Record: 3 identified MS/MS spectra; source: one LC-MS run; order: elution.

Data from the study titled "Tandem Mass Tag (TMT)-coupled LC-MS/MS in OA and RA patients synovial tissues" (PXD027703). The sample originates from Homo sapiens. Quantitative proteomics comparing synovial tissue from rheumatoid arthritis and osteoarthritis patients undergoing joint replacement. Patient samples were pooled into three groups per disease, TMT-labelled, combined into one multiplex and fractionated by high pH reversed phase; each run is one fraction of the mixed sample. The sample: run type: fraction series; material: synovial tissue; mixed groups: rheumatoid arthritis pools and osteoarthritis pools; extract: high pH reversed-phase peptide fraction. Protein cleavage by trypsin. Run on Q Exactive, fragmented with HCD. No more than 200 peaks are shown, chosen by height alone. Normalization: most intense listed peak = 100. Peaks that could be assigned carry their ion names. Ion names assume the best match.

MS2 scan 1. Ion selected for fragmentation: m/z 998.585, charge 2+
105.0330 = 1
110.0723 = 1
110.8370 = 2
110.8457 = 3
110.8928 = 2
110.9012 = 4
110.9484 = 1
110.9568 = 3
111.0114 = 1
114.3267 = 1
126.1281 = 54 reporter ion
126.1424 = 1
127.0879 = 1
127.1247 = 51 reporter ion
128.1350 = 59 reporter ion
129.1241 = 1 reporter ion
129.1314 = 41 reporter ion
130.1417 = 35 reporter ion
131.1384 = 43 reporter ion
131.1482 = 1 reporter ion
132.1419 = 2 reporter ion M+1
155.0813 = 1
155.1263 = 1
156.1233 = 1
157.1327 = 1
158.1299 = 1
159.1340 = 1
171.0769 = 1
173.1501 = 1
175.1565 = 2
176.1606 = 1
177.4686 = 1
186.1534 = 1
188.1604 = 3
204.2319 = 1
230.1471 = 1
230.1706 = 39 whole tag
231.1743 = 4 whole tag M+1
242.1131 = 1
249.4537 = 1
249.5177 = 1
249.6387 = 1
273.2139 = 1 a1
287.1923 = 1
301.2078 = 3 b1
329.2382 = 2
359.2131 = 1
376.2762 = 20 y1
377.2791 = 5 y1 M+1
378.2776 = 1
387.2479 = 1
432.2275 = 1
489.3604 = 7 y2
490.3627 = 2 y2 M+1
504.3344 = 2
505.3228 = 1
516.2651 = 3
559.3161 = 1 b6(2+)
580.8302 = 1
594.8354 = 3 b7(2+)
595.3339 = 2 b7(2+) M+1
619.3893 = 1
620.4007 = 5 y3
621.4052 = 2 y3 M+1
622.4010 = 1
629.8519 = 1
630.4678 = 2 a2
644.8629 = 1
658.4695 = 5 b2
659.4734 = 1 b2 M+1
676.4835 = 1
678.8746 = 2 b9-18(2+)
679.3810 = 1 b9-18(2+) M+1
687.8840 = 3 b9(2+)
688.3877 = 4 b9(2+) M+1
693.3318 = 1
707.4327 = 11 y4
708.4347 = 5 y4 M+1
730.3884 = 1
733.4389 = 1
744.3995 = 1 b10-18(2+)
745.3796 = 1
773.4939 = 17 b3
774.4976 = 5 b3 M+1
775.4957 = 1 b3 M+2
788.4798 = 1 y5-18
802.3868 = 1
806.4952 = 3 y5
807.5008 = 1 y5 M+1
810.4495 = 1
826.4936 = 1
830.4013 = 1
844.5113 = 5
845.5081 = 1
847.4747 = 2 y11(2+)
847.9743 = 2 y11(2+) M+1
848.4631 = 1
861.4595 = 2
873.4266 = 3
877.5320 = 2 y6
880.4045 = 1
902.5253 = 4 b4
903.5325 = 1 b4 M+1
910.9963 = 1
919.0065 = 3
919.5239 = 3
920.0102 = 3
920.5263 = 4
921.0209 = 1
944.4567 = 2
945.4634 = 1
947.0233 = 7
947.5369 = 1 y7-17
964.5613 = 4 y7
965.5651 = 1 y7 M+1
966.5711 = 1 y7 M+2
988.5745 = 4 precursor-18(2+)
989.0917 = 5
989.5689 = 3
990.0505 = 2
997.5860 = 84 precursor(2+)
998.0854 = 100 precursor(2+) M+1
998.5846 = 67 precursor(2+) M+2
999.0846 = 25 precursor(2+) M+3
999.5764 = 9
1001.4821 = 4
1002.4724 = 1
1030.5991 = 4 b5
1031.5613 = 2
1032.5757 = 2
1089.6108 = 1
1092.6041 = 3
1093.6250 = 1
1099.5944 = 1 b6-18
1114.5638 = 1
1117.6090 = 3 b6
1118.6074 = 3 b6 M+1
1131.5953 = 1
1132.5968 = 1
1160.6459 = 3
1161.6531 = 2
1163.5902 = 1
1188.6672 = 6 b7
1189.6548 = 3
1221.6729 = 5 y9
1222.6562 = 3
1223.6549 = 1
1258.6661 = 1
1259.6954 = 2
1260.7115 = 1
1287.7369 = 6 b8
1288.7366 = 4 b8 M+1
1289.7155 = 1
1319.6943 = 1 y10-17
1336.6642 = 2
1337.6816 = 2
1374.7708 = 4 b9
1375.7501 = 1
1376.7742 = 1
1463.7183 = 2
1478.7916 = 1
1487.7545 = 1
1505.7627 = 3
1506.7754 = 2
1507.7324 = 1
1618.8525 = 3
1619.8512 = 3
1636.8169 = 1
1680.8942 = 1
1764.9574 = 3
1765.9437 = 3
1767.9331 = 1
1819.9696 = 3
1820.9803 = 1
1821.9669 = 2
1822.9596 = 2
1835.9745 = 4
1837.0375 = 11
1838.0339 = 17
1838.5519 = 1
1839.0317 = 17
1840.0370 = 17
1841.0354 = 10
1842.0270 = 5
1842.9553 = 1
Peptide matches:
#1 [+229.1629]-AK[+229.1629]DEQSAVSMLK[+229.1629] at M+2 | secure, 99%

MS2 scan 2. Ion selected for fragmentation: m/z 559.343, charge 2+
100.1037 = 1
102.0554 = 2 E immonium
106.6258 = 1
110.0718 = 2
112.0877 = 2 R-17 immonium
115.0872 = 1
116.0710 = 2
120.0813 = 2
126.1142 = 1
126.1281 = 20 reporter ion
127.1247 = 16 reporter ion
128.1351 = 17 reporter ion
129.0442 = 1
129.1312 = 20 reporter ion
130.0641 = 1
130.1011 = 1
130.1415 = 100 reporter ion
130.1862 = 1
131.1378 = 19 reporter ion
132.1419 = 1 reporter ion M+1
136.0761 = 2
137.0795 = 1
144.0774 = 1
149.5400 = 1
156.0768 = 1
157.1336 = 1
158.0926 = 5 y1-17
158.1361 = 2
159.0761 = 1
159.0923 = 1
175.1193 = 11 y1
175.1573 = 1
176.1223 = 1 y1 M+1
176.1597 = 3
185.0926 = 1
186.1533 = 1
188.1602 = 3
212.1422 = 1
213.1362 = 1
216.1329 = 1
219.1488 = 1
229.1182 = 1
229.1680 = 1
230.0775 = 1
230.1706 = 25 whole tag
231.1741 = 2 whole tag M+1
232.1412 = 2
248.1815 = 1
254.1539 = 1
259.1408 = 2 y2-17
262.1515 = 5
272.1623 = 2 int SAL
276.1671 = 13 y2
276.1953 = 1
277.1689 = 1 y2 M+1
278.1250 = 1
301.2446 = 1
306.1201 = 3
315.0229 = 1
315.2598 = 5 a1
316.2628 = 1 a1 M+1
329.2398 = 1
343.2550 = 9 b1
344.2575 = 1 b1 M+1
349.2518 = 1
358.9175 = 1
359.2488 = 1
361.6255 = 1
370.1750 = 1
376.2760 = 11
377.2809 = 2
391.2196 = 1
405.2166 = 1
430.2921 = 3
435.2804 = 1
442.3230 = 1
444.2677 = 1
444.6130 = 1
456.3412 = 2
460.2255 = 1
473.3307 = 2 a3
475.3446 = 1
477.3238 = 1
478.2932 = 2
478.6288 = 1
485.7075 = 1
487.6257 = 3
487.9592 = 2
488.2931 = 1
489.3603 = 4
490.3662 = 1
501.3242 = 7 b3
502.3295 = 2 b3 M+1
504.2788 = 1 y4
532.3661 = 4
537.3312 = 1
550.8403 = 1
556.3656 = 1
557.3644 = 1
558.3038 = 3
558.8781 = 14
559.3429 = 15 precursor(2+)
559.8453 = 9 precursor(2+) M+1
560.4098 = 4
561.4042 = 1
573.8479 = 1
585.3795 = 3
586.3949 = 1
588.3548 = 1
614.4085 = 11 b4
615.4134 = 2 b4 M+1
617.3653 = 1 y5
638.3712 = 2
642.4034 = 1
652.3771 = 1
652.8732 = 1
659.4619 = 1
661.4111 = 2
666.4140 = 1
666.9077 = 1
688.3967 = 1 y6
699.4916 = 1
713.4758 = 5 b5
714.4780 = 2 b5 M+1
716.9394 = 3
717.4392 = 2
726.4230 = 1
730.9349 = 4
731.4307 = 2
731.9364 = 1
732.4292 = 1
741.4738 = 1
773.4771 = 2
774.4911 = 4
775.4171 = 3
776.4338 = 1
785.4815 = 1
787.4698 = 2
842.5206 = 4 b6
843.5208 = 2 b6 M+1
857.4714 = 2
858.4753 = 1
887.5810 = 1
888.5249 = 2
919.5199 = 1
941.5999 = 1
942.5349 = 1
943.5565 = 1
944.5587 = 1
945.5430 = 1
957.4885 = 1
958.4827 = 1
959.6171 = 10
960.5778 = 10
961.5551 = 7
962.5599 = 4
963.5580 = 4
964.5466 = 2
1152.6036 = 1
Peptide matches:
#1 [+229.1629]-LSALVETR | secure, 99%
Specificity: one end was not made by the enzyme

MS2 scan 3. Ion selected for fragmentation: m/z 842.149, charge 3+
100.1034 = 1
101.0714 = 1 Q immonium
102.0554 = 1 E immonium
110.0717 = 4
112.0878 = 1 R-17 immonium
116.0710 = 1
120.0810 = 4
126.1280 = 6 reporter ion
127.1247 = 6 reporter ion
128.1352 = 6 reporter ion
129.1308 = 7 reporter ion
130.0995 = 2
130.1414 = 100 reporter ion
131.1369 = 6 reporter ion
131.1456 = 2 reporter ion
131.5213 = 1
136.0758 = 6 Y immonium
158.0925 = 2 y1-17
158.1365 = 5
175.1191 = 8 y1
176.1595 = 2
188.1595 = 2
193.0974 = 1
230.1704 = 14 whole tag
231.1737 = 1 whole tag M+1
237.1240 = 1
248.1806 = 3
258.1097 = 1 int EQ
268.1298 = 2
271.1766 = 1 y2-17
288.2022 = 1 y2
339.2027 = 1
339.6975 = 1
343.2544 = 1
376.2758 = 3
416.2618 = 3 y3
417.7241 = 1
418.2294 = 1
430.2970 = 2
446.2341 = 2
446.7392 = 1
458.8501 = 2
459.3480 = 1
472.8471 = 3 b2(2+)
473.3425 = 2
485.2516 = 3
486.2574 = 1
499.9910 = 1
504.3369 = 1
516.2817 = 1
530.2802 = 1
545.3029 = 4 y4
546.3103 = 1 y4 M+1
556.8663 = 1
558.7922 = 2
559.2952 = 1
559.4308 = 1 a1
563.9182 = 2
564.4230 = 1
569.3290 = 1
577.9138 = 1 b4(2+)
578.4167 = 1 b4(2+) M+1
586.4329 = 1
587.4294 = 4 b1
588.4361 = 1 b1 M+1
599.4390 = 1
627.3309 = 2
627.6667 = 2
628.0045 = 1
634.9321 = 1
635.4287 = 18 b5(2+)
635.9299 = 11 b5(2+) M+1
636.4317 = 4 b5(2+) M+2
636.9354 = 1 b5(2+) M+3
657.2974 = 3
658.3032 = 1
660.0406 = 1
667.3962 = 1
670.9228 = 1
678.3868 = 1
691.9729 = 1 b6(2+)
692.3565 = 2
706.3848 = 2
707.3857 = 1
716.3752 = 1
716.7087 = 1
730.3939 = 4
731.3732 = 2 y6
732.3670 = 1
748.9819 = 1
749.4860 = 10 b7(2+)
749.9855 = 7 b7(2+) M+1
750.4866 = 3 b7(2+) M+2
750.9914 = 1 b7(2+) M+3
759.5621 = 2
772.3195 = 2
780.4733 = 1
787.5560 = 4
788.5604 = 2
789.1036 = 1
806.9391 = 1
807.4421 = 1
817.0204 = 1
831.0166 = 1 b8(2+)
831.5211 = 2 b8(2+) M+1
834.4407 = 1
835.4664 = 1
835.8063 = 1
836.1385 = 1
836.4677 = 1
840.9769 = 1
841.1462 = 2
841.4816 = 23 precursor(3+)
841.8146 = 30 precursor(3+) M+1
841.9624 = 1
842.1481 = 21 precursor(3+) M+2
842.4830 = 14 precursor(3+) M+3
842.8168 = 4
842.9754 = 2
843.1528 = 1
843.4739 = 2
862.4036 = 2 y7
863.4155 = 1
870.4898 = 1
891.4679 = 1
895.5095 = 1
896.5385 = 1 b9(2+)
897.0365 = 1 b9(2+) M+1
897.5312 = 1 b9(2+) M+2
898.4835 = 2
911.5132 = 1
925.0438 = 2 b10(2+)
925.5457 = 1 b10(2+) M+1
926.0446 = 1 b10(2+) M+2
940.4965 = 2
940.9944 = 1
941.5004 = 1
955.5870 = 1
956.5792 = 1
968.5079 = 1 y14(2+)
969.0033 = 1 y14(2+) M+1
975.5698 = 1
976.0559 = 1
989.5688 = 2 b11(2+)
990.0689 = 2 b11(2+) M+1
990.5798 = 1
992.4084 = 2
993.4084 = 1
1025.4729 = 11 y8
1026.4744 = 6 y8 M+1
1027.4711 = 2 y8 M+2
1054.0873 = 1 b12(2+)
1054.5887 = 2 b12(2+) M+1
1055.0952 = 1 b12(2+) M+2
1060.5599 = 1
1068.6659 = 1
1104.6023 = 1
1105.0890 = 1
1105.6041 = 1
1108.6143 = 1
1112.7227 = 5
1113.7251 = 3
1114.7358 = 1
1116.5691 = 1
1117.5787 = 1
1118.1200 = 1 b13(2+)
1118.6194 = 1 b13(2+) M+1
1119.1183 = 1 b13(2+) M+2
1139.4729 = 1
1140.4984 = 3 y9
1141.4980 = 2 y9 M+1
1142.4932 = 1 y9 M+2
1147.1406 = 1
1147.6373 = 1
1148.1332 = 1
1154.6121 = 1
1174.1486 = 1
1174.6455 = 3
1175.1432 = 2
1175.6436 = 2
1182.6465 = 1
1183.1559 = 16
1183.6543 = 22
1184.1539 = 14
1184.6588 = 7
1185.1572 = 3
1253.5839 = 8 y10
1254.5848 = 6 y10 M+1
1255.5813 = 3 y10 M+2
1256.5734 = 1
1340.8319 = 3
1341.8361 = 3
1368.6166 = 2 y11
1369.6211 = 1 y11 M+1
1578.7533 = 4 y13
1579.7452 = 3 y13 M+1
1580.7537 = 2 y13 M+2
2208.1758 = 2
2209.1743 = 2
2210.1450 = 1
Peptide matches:
#1 [+229.1629]-K[+229.1629]K[+229.1629]PLDIDYMGEEQLR at M+2 | secure, 99%